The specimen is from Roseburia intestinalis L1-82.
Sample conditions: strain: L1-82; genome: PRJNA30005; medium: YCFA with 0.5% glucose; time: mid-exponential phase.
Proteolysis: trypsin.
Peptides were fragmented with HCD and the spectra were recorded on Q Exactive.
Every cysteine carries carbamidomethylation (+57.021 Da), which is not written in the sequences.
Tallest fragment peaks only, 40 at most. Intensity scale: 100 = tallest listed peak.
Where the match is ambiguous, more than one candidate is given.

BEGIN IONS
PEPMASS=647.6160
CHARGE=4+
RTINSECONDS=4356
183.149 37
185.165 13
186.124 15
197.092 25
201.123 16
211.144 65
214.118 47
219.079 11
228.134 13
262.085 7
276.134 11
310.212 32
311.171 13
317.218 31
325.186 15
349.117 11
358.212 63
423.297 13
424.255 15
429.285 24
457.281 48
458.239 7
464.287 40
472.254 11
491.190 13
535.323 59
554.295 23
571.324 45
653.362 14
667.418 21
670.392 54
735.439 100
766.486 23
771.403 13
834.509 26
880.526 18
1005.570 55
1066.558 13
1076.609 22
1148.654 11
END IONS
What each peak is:
y7+ 735.44
internal PL 211.14
internal PLF 358.21
y5+ 535.32
y10+ 1005.57
b6+ 670.39
internal PLFV 457.28
b2+ 214.12
b5+ 571.32
y4+ 464.29
internal PL-CO 183.15
internal VPL 310.21
y3+ 317.22
y8+ 834.51
b2-NH3+ 197.09
b5-NH3+ 554.30
y11+ 1076.61
internal PLFVPL 667.42
b8+ 880.53
internal IS 201.12
internal NPL 325.19
a2+ 186.12
b4+ 424.26
b6-NH3+ 653.36
internal PLVI 423.30
b3+ 311.17
internal M(+15.99)A 219.08
internal AFG 276.13
internal NPLF 472.25
internal SNM(+15.99) 349.12
internal NM(+15.99) 262.09
Ranking:
* VNPLFVPLVISNM(+15.99)AAGNVSIAFGLK (prob. 0.99)
Elemental formula: C120H195N29O32S; Theoretical neutral mass: 2586.4244 Da; Cleavages seen: 13 of 24; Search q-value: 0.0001; From protein: 3-oxoacyl-[acyl-carrier-protein] synthase 2 (fabF, A0AAQ2Z629); Location: 129-153; Taxon: Roseburia intestinalis; Precursor neutral mass: 2586.435 Da; Residues whose order the peaks leave open: V1-N2, P7-L8, V9-A14, G16-N17, S19-I20, G23-K25